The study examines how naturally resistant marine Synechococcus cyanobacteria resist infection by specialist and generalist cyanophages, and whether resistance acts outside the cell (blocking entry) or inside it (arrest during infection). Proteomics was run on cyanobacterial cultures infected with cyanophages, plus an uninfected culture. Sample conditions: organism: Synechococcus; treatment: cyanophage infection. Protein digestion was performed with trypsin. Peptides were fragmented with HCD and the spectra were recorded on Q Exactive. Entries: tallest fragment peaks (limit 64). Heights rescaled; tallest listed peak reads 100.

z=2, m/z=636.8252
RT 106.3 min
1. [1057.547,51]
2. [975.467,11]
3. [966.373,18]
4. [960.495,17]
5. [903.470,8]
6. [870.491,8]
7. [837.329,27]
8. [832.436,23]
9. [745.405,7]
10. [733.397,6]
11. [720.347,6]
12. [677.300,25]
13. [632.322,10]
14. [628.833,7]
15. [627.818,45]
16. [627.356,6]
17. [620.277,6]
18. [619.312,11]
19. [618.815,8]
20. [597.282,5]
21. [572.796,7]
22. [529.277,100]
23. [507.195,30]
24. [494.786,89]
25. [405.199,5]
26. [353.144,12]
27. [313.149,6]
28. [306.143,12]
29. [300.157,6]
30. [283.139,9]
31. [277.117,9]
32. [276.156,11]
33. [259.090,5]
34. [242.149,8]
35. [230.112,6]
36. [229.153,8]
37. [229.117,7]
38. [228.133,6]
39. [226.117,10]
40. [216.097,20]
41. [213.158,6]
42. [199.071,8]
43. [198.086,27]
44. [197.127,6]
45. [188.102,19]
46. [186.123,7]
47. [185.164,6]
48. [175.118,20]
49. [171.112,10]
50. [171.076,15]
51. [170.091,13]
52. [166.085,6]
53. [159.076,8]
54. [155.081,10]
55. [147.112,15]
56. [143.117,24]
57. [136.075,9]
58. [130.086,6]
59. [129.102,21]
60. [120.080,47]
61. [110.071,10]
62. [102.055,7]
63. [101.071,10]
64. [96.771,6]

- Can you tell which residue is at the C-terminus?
  K (lysine).

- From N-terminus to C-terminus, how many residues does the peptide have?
  Peptide length = 12 residues.

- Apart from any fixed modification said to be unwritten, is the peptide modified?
  Modifications to report: none.

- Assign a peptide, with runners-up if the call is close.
  QSPGASLNLEEK, 0.99

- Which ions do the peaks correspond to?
  101.071 -> a1; 102.055 -> immonium E; 129.102 -> y1-H2O; 130.086 -> y1-NH3; 147.112 -> y1; 155.081 -> internal PG; 159.076 -> internal AS; 188.102 -> a2; 198.086 -> b2-H2O; 199.071 -> b2-NH3; 216.097 -> b2; 226.117 -> internal PGA; 228.133 -> internal LN; 259.090 -> internal EE; 276.156 -> y2; 313.149 -> b3; 353.144 -> b4-NH3; 405.199 -> y3; 529.277 -> y10++; 572.796 -> y11++; 627.818 -> parent-H2O++; 632.322 -> y5; 745.405 -> y6; 832.436 -> y7; 903.470 -> y8; 960.495 -> y9; 1057.547 -> y10